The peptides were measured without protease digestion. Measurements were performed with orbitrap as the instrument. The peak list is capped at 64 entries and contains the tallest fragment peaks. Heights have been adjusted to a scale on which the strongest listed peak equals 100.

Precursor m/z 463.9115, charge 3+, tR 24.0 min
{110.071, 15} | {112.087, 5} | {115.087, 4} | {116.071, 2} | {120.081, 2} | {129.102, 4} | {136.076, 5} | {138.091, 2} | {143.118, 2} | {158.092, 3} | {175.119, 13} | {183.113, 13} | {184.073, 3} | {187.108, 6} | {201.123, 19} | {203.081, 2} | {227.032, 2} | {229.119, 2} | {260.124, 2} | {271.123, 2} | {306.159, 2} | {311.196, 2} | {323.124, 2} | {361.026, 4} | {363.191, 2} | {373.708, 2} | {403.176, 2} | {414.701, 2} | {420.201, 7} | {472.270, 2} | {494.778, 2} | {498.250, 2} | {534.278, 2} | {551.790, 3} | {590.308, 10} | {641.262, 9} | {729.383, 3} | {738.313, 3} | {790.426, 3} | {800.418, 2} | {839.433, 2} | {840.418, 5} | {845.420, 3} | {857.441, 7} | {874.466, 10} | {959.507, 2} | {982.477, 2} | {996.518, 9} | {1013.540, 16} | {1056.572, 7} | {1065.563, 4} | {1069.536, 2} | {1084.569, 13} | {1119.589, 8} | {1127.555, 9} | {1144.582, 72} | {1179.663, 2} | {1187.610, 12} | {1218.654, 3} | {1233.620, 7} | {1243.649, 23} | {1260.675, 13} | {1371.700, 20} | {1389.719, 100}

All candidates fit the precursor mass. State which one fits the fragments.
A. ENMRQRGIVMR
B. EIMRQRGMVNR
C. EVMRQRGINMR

C, which is EVMRQRGINMR.

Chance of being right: 0.99
Explained peaks:
m/z 112.087: immonium R-NH3
m/z 158.092: y1-NH3+
m/z 175.119: y1+
m/z 201.123: a2+
m/z 229.119: b2+
m/z 306.159: y2+
m/z 373.708: y6++
m/z 403.176: y3-NH3+
m/z 420.201: y3+
m/z 498.250: b4-H2O+
m/z 534.278: b9-NH3++
m/z 590.308: y5+
m/z 729.383: y6-NH3+
m/z 800.418: b6+
m/z 839.433: b7-H2O+
m/z 840.418: b7-NH3+
m/z 857.441: b7+
m/z 874.466: y7+
m/z 1013.540: y8-NH3+
m/z 1056.572: a9+
m/z 1084.569: b9+
m/z 1144.582: y9-NH3+
m/z 1243.649: y10-NH3+
m/z 1260.675: y10+
m/z 1389.719: parent+